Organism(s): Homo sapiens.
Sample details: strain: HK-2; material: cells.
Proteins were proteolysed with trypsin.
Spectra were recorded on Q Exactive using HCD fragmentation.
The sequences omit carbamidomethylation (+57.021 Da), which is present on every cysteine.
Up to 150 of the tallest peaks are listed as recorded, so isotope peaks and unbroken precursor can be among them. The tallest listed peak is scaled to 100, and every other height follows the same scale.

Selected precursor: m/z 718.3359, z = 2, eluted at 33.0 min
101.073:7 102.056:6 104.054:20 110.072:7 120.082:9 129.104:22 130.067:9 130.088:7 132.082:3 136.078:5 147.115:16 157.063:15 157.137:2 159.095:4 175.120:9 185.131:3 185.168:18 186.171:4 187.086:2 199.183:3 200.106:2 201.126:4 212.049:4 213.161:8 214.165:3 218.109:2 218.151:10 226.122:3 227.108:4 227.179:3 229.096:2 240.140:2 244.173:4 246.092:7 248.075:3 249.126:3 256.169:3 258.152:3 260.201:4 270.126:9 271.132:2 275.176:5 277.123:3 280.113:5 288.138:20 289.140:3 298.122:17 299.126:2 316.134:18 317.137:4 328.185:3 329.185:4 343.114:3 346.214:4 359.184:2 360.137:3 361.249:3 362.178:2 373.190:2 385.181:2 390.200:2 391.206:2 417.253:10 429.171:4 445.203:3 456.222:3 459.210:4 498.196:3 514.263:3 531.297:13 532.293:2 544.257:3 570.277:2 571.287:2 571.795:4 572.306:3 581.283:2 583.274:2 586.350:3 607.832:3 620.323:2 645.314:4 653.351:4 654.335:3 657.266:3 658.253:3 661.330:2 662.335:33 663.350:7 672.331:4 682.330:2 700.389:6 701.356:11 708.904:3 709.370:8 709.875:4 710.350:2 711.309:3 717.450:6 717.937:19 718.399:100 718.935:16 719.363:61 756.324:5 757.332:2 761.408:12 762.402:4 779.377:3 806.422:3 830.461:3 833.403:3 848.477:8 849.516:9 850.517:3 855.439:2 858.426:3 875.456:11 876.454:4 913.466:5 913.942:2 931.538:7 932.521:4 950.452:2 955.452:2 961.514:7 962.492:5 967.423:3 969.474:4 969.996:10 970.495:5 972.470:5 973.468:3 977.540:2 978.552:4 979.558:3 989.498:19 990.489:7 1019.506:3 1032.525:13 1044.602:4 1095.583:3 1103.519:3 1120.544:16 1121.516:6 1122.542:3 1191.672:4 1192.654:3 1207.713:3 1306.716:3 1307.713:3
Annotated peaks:
* 147.115 = y(1) +K
* 218.151 = y(2) +A
* 346.214 = y(3) +Q
* 417.253 = y(4) +A
* 531.297 = y(5) +N
* 662.335 = y(6) +M
* 761.408 = y(7) +V
* 875.456 = y(8) +N
* 989.498 = y(9) +N
* 1120.544 = y(10) +M
* 316.134 = b(2) +EW
* 129.104 = y(1)-H2O
* 130.088 = y(1)-NH3
* 201.126 = y(2)-NH3
* 329.185 = y(3)-NH3
* 514.263 = y(5)-NH3
* 645.314 = y(6)-NH3
* 858.426 = y(8)-NH3
* 972.470 = y(9)-NH3
* 1103.519 = y(10)-NH3
* 298.122 = b(2)-H2O
* 429.171 = b(3)-H2O
* 756.324 = b(6)-H2O
* 102.056 = a(1)
* 288.138 = a(2)
* 360.137 = int MNN
* 459.210 = int MNNV
* 101.073 = immonium Q
* 104.054 = immonium M
* 159.095 = immonium W
* 289.140 = a(2) isotope
* 299.126 = b(2)-H2O isotope
* 317.137 = b(2) isotope
* 757.332 = b(6)-H2O isotope
* 876.454 = y(8) isotope
* 973.468 = y(9)-NH3 isotope
Assignment: EWMNNVMNAQAK
Probability correct: 99%
Could also be: none in contention
PTMs: none
Molecular formula: C60H94N18O19S2
Calculated mass: 1434.6384 Da
Matched intensity: 33%
Cleavages seen: 10 of 11
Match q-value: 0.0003
Taxon: Homo sapiens
Precursor neutral mass: 1434.657 Da
Peptide ends: one end was not made by the enzyme